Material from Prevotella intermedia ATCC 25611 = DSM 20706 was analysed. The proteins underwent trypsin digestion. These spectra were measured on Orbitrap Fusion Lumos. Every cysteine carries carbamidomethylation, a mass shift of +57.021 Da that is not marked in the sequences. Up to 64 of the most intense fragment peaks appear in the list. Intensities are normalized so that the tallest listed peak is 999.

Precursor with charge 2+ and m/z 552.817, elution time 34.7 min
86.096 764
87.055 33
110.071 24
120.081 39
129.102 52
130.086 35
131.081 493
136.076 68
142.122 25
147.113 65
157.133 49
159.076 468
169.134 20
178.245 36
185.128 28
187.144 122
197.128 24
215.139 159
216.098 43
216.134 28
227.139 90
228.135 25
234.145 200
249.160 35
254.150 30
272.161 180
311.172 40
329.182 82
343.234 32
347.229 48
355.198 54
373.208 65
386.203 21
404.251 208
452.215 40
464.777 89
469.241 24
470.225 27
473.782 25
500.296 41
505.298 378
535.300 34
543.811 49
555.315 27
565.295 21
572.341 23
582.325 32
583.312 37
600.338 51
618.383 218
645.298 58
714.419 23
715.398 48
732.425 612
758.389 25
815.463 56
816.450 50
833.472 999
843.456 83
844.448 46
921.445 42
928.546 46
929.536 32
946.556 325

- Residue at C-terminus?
  Lysine (K).

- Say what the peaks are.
  y1 +K: 147.113
y2 +S: 234.145
y3 +L: 347.229
y4 +G: 404.251
y5 +T: 505.298
y6 +L: 618.383
y7 +N: 732.425
y8 +T: 833.472
y9 +L: 946.556
y9²⁺: 473.782
b2 +SA: 159.076
b3 +L: 272.161
b4 +T: 373.208
b6 +NL: 600.338
y1-H2O: 129.102
y1-NH3: 130.086
y2-H2O: 216.134
y7-H2O: 714.419
y7-NH3: 715.398
y8-H2O: 815.463
y8-NH3: 816.450
y9-H2O: 928.546
y9-NH3: 929.536
y9-H2O²⁺: 464.777
y10-H2O²⁺: 500.296
b3-H2O: 254.150
b4-H2O: 355.198
b5-H2O: 469.241
b5-NH3: 470.225
b6-H2O: 582.325
b6-NH3: 583.312
a2: 131.081
a6: 572.341
precursor-H2O²⁺: 543.811
internal AL-CO: 157.133
internal AL: 185.128
internal LT-CO: 187.144
internal LT-H2O: 197.128
internal LT: 215.139
internal TN: 216.098
internal NL: 228.135
internal LTN-H2O: 311.172
internal LTN: 329.182
internal NLTG: 386.203
immonium L/I: 86.096
immonium N: 87.055

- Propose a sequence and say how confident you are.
  SALTNLTGLSK
Certainty: near certain, 99%

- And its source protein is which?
  Phospholipase (CTM46_00835, A0A2D3LHN2), residues 415 to 425; number of other genes with the same peptide: 12.

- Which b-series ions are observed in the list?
  b2, b3, b4 and b6.

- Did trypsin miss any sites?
  No missed sites.